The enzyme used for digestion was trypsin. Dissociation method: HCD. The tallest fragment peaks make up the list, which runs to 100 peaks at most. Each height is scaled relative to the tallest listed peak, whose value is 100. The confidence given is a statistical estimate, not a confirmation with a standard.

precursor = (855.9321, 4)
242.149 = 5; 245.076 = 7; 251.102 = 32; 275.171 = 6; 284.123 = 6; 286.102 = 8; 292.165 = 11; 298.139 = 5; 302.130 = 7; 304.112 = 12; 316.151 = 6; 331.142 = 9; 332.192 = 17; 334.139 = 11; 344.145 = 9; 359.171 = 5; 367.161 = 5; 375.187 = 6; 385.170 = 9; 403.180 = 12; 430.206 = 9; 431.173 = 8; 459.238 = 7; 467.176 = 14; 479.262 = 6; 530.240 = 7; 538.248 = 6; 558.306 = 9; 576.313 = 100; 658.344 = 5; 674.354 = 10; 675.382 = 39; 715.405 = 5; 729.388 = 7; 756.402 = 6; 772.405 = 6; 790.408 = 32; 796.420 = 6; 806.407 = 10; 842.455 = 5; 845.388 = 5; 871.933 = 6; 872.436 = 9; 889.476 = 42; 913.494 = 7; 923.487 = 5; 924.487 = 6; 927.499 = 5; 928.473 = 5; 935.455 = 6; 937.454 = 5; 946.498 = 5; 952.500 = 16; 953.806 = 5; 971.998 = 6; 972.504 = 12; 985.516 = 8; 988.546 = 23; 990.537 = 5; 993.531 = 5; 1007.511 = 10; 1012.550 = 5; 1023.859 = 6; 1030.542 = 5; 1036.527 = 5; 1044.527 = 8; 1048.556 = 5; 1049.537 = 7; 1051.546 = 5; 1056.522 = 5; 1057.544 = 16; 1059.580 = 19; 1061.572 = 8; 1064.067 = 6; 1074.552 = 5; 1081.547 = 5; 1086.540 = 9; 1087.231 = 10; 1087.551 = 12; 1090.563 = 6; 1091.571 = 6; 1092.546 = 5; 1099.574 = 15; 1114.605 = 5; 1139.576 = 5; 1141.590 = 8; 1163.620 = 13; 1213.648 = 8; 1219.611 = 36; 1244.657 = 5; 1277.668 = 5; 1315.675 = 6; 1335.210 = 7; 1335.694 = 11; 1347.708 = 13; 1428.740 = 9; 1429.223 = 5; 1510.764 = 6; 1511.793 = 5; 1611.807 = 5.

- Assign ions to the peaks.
  275.171 y3, 332.192 y4, 479.262 y5, 576.313 y6, 675.382 y7, 790.408 y8, 889.476 y9, 988.546 y10, 1059.580 y11, 1219.611 y12, 1347.708 y13, 674.354 y13^2+, 1510.764 y14, 1611.807 y15, 806.407 y15^2+, 871.933 y16^2+, 928.473 y17^2+, 971.998 y18^2+, 1007.511 y19^2+, 1099.574 y21^2+, 1163.620 y22^2+, 1277.668 y24^2+, 923.487 y26^3+, 952.500 y27^3+, 985.516 y28^3+, 1023.859 y29^3+, 1057.544 y30^3+, 1086.540 y31^3+, 251.102 b2, 467.176 b4, 772.405 y8-H2O, 1090.563 y21-H2O^2+, 334.139 b3-H2O, 1092.546 b20-H2O^2+, 245.076 int. DE, 286.102 int. STD-H2O, 292.165 int. YK, 298.139 int. TDV-H2O, 304.112 int. STD, 316.151 int. TDV, 331.142 int. C[Carbamidomethyl]AV, 344.145 int. VDE, 359.171 int. PFGG, 403.180 int. STDV, 430.206 int. PFGGA, 459.238 int. KC[Carbamidomethyl]AV, 872.436 y16^2+ isotope, 972.504 y18^2+ isotope

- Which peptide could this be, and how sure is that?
  YSTDVSVDEVKALASLMTYKC[Carbamidomethyl]AVVDVPFGGAK [0.99]

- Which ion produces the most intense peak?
  Ion: y6. m/z: 576.313. Corresponds to the last 6 residues (PFGGAK), charge 1+.

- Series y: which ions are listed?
  y3, y4, y5, y6, y7, y8, y9, y10, y11, y12, y13, y14, y15, y16, y17, y18, y19, y21, y22, y24, y26, y27, y28, y29, y30 and y31.

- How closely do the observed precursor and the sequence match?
  With a calculated m/z of 855.9321, the error comes to 0.0 ppm.

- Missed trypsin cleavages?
  After K11 and K20; 2 in total.